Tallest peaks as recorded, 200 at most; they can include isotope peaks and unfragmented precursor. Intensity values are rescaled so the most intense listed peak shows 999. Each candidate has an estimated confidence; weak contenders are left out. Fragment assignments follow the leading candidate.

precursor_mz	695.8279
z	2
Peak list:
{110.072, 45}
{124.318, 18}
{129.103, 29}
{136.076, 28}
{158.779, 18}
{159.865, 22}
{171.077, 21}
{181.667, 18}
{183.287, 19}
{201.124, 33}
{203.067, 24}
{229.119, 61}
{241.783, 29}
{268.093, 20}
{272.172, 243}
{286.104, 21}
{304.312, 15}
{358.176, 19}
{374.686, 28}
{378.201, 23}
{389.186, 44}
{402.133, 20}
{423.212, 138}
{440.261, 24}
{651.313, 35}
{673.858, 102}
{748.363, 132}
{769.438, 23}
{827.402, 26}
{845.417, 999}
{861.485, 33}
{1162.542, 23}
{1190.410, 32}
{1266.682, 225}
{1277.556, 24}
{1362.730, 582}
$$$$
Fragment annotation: {"272.172": "y2 +PR", "651.313": "y5 +YSE", "748.363": "y6 +P", "374.686": "y6 2+", "845.417": "y7 +P", "423.212": "y7 2+", "1162.542": "y10 +STE", "1277.556": "y11 +D", "229.119": "b2 +ID", "827.402": "y7-H2O", "201.124": "a2", "203.067": "int. DS", "358.176": "int. PPY", "136.076": "immonium Y"}
Possible identities:
  IDSTEPPYSEPR, probability 99%
Chemical formula: C60H91N15O23; Theoretical neutral mass: 1389.6412 Da; Protein: Elongation factor 1-alpha (A0A913XGE3); Position in protein: 158-169; Order not shown by the fragments: S3-E5, Y8-E10, P11-R12

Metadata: The biological material was derived from Exaiptasia diaphana. The sample: material: whole anemones; extract: TiO2 phosphopeptide enrichment after high pH fractionation. Peptides were generated by digestion with trypsin. Processing: isotope clusters collapsed and converted to charge 1; other peaks left as measured.